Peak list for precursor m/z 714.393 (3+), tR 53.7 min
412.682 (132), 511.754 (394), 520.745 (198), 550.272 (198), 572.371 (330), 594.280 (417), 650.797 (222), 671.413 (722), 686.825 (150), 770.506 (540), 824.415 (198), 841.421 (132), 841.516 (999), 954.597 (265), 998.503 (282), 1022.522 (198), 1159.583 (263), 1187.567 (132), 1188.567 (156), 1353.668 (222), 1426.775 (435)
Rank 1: HHHTEVTPTFIAVVQAVVR, 0.60
Measured neutral mass: 2140.157 Da
Peak annotations: 412.682 -> b7-H2O++, 520.745 -> b9++, 594.280 -> b10++, 671.413 -> y6, 841.516 -> y8, 954.597 -> y9, 1187.567 -> b10, 1188.567 -> b10 M+1, 1353.668 -> b12-H2O

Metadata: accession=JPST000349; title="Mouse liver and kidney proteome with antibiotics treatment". The biological source of the sample is Mus musculus. Sample details: material: kidney. Peptides were produced with trypsin as the protease. Tandem mass spectra were obtained on TripleTOF 5600.